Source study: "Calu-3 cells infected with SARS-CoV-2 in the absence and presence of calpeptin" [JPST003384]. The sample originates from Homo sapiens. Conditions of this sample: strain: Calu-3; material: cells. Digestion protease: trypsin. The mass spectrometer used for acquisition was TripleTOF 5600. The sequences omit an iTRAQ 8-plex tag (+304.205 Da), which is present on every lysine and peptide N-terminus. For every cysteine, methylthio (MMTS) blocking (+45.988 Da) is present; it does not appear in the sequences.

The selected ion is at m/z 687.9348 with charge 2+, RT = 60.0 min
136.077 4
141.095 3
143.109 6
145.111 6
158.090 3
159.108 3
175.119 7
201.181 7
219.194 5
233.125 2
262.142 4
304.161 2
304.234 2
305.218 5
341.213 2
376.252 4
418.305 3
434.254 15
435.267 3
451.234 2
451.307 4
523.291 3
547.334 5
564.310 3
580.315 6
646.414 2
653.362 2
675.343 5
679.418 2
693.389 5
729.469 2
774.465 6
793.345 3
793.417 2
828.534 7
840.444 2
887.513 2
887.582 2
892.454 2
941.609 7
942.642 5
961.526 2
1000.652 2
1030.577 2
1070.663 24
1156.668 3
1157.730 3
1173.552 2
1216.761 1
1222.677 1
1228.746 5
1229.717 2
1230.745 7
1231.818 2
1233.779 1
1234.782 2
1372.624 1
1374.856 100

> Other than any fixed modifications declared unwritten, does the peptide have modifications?
No modifications to list.

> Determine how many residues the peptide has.
Residue count: 9.

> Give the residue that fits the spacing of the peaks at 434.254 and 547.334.
The distance between the peaks is 113.080, which fits the residue mass of leucine or isoleucine (L/I), 113.084.

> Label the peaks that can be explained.
175.119  y1+ +R
729.469  y6+
828.534  y7+ +V
941.609  y8+ +I
434.254  b1+ +E
547.334  b2+ +I
646.414  b3+ +V
774.465  b4+ +Q
1000.652  b6+ +II
158.090  y1-NH3+
679.418  p-NH3++
1374.856  p+

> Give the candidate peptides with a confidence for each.
EIVQIILSR
Probability correct: 0.99